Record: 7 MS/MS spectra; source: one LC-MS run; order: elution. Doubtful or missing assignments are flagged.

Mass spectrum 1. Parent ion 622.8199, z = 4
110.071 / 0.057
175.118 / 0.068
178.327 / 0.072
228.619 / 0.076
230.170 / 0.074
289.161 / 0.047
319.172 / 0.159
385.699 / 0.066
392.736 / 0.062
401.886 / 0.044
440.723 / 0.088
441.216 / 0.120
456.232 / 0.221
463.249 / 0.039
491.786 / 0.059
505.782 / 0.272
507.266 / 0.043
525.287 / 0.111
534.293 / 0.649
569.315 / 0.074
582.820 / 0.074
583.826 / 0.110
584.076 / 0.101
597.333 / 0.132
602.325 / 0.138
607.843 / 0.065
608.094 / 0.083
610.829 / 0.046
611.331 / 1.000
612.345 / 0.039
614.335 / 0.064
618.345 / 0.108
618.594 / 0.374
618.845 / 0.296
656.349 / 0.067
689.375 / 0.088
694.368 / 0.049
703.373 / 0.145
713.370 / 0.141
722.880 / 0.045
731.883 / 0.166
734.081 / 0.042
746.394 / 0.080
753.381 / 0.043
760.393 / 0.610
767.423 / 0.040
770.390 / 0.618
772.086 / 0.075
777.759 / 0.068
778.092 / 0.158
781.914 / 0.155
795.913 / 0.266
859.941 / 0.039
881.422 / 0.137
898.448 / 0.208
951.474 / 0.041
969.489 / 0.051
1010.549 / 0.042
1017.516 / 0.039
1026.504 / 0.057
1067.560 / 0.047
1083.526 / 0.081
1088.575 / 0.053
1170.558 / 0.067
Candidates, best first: {"[TMT6plex]-AGAGR[Methyl]GAPEGPGPSGGAQGGSIHSGR": 0.80, "none of these": 0.20}
Fragment ions: b12++ at 611.331, b10++ at 534.293, y8 at 770.390, b16++ at 760.393, b9++ at 505.782, b17++ at 795.913, y4 at 456.232, y9 at 898.448, b15++ at 731.883, y3 at 319.172, b14++ at 703.373, y7 at 713.370, b12-H2O++ at 602.325, y9-NH3 at 881.422, y9-NH3++ at 441.216, b10-H2O++ at 525.287, y9-H2O++ at 440.723, y12 at 1083.526, y4++ at 228.619, intact tag at 230.170, b11++ at 582.820, y5 at 569.315, y1 at 175.118, y6 at 656.349, y13 at 1170.558, y8++ at 385.699, b7++ at 392.736, y11 at 1026.504, imm(H) at 110.071, y10 at 969.489, b14-H2O++ at 694.368, b15-H2O++ at 722.880, b9 at 1010.549, y10-H2O at 951.474, b18++ at 859.941

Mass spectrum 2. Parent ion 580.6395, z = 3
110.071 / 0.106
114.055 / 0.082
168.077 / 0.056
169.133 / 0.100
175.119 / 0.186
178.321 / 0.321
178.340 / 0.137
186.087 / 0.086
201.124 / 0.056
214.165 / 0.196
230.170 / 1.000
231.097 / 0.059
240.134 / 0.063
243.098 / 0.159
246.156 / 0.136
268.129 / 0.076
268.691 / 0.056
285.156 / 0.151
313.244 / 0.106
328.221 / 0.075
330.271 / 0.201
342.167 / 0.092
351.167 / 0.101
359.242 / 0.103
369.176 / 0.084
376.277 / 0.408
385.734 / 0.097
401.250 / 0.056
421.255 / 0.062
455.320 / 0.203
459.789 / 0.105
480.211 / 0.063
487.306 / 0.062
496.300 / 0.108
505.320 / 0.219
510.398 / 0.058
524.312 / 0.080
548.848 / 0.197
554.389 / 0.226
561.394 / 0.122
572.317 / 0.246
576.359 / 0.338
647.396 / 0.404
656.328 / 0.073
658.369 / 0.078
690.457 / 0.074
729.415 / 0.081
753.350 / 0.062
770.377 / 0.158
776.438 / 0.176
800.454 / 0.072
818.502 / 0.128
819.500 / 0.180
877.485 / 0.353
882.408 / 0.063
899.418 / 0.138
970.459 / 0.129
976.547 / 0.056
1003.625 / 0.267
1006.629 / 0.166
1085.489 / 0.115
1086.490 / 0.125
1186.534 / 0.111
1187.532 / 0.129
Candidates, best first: {"K[TMT6plex]PVTDAENC[Carbamidomethyl]HLAR": 0.98}
Elemental formula: C70[13C]4H123N22[15N]O23S; Mass error: -1.2 ppm; Explained intensity: 38%; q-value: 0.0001
Fragment ions: intact tag at 230.170, b3 at 554.389, b2 at 455.320, a1 at 330.271, y1 at 175.119, y6 at 770.377, y7 at 899.418, y2 at 246.156, y10 isotope at 1187.532, y8 at 970.459, y9 isotope at 1086.490, y9 at 1085.489, y10 at 1186.534, y4 at 496.300, imm(H) at 110.071, y3 at 359.242, b5++ at 385.734, b4++ at 328.221, y5 at 656.328, y6-NH3 at 753.350, b6++ at 421.255, b3-H2O++ at 268.691

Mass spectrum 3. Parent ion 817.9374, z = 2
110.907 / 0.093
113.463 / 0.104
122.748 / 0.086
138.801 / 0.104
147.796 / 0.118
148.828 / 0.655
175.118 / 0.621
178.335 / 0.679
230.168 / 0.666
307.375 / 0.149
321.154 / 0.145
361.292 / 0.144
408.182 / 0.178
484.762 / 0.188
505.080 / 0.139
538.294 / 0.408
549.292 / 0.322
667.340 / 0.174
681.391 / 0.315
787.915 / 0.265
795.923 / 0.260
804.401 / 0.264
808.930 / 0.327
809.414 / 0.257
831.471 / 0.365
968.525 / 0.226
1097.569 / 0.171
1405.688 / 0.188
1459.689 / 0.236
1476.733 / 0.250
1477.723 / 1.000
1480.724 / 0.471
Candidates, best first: {"SGETVK[TMT6plex]HEISYR": 0.75, "none of these": 0.25}
Fragment ions: intact tag at 230.168, y1 at 175.118, y4 at 538.294, b6 at 831.471, precursor-H2O++ at 808.930, b8++ at 549.292, y9++ at 681.391, y6 at 804.401, precursor-NH3++ at 809.414, b7 at 968.525, b7++ at 484.762, y3-NH3 at 408.182, y5 at 667.340, b8 at 1097.569, y2-NH3 at 321.154

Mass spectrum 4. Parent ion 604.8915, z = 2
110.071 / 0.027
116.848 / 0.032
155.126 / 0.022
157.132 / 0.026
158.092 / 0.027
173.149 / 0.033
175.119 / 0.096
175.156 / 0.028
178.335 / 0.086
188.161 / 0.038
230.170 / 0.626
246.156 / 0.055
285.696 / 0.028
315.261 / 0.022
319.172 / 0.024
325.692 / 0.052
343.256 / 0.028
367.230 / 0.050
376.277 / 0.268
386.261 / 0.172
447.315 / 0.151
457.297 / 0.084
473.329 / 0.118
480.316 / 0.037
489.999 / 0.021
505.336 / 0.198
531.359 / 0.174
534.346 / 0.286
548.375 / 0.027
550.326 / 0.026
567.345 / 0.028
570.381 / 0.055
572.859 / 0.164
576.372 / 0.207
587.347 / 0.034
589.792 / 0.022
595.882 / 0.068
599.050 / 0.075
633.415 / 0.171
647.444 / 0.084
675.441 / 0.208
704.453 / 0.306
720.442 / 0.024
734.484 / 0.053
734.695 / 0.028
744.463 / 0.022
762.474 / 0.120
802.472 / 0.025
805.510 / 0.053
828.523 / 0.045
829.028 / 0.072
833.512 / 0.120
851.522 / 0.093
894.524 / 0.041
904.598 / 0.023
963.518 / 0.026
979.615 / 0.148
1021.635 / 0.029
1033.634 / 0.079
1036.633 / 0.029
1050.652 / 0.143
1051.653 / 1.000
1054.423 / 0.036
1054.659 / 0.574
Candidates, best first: {"FK[TMT6plex]AVSAK[TMT6plex]": 0.99}
Elemental formula: C51[13C]8H99N11[15N]2O13; Mass error: -0.8 ppm; Explained intensity: 43%; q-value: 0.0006
Fragment ions: intact tag at 230.170, y5 at 704.453, y3 at 534.346, y1 at 376.277, b4 at 675.441, b3 at 576.372, b2 at 505.336, y6++ at 531.359, y4 at 633.415, y2 at 447.315, b6 at 833.512, b5 at 762.474, a4 at 647.444, a6 at 805.510, a3 at 548.375, b5-H2O at 744.463

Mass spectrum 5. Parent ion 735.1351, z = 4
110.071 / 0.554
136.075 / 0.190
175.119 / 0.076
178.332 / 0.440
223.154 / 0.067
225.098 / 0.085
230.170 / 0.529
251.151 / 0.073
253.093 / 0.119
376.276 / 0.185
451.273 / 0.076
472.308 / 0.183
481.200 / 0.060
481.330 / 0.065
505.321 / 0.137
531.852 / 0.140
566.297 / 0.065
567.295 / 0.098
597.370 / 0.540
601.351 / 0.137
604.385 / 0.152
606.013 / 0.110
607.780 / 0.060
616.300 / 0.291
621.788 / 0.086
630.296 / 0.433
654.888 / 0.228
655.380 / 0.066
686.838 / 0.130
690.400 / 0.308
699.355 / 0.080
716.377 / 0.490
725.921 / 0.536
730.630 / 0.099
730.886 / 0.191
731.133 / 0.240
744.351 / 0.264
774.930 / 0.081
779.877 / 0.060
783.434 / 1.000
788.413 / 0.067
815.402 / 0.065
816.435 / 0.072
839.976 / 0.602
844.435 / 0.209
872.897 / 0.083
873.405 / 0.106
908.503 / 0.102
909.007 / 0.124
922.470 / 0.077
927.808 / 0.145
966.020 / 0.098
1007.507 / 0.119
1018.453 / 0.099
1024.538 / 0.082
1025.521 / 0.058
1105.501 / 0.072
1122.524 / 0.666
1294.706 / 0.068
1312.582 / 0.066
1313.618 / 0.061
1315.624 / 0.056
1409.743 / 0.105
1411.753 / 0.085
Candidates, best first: {"NK[TMT6plex]EDQYDHLDAADMTK[TMT6plex]VEK[TMT6plex]": 0.99}
Elemental formula: C118[13C]12H208N29[15N]3O42S; Mass error: -1.5 ppm; Explained intensity: 80%; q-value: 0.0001
Fragment ions: y10++ at 783.434, b7 at 1122.524, y11++ at 839.976, imm(H) at 110.071, y6++ at 597.370, y9++ at 725.921, intact tag at 230.170, b4 at 716.377, b8++ at 630.296, y8++ at 690.400, b10++ at 744.351, precursor-NH3++++ isotope at 731.133, y7++ at 654.888, b5 at 844.435, precursor-NH3++++ at 730.886, imm(Y) at 136.075, y1 at 376.276, b2 at 472.308, y3 at 604.385, y5++ at 531.852, b3 at 601.351, y2 at 505.321, b9++ at 686.838, y12++ isotope at 909.007, internal DH at 253.093, b6 at 1007.507, b13++ isotope at 873.405, y12++ at 908.503, precursor-H2O++++ at 730.630, y13++ at 966.020, b8-NH3++ at 621.788, internal DH-CO at 225.098, b13++ at 872.897, b4-NH3 at 699.355, internal HL at 251.151, b7-NH3 at 1105.501, a5 at 816.435, internal HL-CO at 223.154, y4++ at 481.330, b11++ at 779.877

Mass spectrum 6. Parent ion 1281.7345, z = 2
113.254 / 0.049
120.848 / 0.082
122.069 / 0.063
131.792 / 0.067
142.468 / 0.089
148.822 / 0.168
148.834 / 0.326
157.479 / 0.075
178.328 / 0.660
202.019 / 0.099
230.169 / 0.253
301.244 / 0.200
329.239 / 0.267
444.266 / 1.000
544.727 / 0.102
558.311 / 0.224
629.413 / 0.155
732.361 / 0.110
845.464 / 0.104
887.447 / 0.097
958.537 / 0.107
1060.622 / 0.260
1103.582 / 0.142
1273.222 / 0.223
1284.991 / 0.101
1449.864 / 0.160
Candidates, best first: {"[TMT6plex]-VN[Deamidated]NSSLIGVGYTQTLRPGVK[TMT6plex]": 0.85, "[TMT6plex]-VNN[Deamidated]SSLIGVGYTQTLRPGVK[TMT6plex]": 0.05}
Localization is not certain.
Elemental formula: C108[13C]8H194N28[15N]2O34; Mass error: -1.5 ppm; Explained intensity: 51%; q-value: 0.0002
Fragment ions (first sequence): b2 at 444.266, b1 at 329.239, intact tag at 230.169, b3 at 558.311, precursor-NH3++ at 1273.222, a1 at 301.244, y4 at 629.413, b5 at 732.361, b7 at 958.537, b6 at 845.464

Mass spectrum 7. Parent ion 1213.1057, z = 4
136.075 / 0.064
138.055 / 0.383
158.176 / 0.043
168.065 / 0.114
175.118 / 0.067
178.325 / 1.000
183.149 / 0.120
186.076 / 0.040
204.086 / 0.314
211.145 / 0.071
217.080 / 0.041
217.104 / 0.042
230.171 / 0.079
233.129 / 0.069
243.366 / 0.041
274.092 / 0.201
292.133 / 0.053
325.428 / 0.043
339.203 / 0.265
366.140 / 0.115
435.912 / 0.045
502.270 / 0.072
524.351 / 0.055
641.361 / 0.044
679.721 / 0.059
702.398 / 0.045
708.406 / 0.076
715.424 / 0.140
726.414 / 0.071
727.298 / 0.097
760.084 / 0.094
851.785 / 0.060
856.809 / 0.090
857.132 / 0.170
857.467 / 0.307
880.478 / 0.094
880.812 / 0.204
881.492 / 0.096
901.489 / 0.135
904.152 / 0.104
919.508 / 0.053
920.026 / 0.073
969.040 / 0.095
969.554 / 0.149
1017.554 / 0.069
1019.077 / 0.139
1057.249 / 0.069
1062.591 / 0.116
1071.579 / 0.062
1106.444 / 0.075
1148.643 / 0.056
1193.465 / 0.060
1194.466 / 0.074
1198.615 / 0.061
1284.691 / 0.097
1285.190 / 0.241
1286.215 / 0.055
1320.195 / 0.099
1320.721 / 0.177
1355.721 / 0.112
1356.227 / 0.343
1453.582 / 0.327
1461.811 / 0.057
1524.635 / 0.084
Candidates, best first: no confident match

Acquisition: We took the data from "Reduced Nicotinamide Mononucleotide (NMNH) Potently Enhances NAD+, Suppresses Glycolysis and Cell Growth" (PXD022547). This sample is of Homo sapiens origin. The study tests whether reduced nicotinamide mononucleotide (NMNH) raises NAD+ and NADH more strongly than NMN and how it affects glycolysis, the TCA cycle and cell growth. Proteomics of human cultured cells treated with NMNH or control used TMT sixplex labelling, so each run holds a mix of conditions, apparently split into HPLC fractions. Recorded for this sample: material: cultured cells. The protease here was trypsin. Mass spectrometer: Orbitrap Fusion Lumos. Fragmentation method: HCD.